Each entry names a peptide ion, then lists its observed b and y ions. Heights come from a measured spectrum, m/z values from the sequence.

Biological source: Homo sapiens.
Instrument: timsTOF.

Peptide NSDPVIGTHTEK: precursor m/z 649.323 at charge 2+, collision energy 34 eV
1183.5953 28 <y11>
1096.5634 15 <y10>
981.5364 15 <y9>
884.4836 29 <y8>
785.4152 100 <y7>
683.3359 29 <b7>
672.3311 61 <y6>
626.3144 49 <b6>
615.3097 12 <y5>
514.2620 41 <y4>
513.2303 42 <b5>
414.1619 23 <b4>
317.1092 27 <b3>

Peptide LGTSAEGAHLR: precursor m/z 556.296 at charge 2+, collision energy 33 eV
998.5014 8 <y10>
941.4799 18 <y9>
937.4738 9 <b10>
840.4323 43 <y8>
824.3897 7 <b9>
753.4002 67 <y7>
682.3631 49 <y6>
553.3205 100 <y5>
496.2990 11 <y4>
430.2296 35 <b5>
425.2619 44 <y3>
359.1925 20 <b4>
288.2030 13 <y2>
272.1605 13 <b3>

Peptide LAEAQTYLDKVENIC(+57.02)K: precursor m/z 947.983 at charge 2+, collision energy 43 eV
1382.6985 23 <y11>
1281.6508 56 <y10>
1232.6521 30 <b11>
1118.5874 33 <y9>
1005.5034 39 <y8>
890.4764 19 <y7>
890.4618 63 <b8>
777.3777 52 <b7>
762.3815 54 <y6>
663.3130 24 <y5>
614.3144 26 <b6>
534.2704 73 <y4>
420.2275 76 <y3>
314.1711 100 <b3>
307.1435 63 <y2>

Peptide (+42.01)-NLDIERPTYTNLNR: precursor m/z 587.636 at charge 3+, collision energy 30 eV
1144.5634 26 <b9>
978.5003 39 <y8>
880.4523 48 <b7>
802.9232 46 <y13(2+)>
780.3999 31 <y6>
746.3812 96 <y12(2+)>
688.8677 100 <y11(2+)>
680.3306 71 <b11(2+)>
632.3256 78 <y10(2+)>
617.3365 43 <y5>
567.8044 84 <y9(2+)>
516.2889 27 <y4>
498.2558 15 <b4>
489.7538 85 <y8(2+)>
402.2459 59 <y3>
385.1718 37 <b3>
270.1448 52 <b2>

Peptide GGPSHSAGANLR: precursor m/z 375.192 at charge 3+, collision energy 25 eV
688.3737 55 <y7>
651.2845 78 <b8>
505.2623 79 <y10(2+)>
473.2831 43 <y4>
413.2199 100 <y8(2+)>
402.2459 65 <y3>
326.1459 47 <b8(2+)>

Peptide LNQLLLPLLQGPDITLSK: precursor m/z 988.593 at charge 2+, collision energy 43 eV
1629.9574 20 <b15>
1528.9098 33 <b14>
1507.9094 54 <y14>
1394.8253 25 <y13>
1281.7413 35 <y12>
1146.7245 41 <b10>
1071.6045 47 <y10>
1018.6660 42 <b9>
958.5204 100 <y9>
905.5818 39 <b8>
830.4618 46 <y8>
792.4978 61 <b7>
773.4404 47 <y7>
695.4450 96 <b6>
582.3610 85 <b5>
469.2769 58 <b4>
448.2766 57 <y4>
356.1928 68 <b3>

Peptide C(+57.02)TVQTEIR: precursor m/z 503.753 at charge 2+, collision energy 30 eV
846.4680 12 <y7>
745.4203 100 <y6>
646.3519 83 <y5>
518.2933 27 <y4>
489.2126 6 <b4>
417.2456 15 <y3>
361.1540 8 <b3>
288.2030 24 <y2>
262.0856 9 <b2>

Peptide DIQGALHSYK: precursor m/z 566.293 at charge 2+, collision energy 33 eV
903.4683 100 <y8>
822.4105 46 <b8>
775.4097 55 <y7>
735.3784 80 <b7>
718.3882 56 <y6>
647.3511 39 <y5>
598.3195 47 <b6>
534.2671 41 <y4>
485.2354 57 <b5>
414.1983 32 <b4>
397.2082 74 <y3>
357.1768 49 <b3>
310.1761 75 <y2>
229.1183 54 <b2>

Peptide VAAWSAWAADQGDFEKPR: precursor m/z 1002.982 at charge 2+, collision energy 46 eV
1419.6652 72 <y12>
1233.5858 39 <y11>
1162.5487 49 <y10>
1157.5375 70 <b11>
1091.5116 63 <y9>
914.4519 70 <b9>
848.4261 83 <y7>
791.4046 45 <y6>
772.3777 42 <b7>
676.3777 42 <y5>
586.2984 100 <b6>
529.3093 44 <y4>
515.2612 87 <b5>
400.2667 59 <y3>

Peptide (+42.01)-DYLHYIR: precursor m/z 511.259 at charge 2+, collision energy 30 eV
864.4727 6 <y6>
734.3144 11 <b5>
701.4093 67 <y5>
588.3253 100 <y4>
571.2511 8 <b4>
451.2664 46 <y3>
434.1922 10 <b3>
321.1081 15 <b2>
288.2030 18 <y2>